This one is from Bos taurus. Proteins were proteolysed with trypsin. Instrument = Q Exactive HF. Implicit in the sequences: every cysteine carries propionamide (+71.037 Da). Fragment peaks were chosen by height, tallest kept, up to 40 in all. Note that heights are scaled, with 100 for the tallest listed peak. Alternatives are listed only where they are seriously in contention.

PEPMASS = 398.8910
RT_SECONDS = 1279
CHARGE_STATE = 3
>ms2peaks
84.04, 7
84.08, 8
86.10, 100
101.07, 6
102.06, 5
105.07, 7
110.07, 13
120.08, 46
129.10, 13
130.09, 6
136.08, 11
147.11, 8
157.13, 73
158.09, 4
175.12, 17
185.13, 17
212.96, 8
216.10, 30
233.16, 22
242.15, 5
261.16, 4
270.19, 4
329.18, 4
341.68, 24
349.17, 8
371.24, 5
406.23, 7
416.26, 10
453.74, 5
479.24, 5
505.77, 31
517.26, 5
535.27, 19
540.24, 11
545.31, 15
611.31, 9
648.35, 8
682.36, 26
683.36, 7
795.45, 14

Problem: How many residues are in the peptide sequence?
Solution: Number of residues: 11.

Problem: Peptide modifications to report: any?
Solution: No reportable modification.

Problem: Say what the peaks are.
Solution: 175.12 y1+ +R, 416.26 y4+ +AAV, 545.31 y5+ +E, 682.36 y6+ +H, 341.68 y6++, 795.45 y7+ +I, 505.77 y9++ +SQ, 185.13 b2+ +AL, 158.09 y1-NH3+, 453.74 y8-NH3++, 157.13 a2+, 216.10 internal-SQ, 242.15 internal-QI, 84.04 imm(E-H2O), 86.10 imm(L/I), 101.07 imm(Q), 102.06 imm(E), 110.07 imm(H)

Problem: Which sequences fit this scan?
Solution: ALSQIHEAAVR (99%)

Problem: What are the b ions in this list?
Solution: b2.

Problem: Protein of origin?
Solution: Myoferlin (MYOF, F1N3I4), residues 728 to 738.

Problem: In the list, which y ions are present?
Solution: y1, y4, y5, y6, y7 and y9.

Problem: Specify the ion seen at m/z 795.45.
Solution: The peak at m/z 795.45 belongs to y7+, i.e. the last 7 residues (IHEAAVR), charge 1+.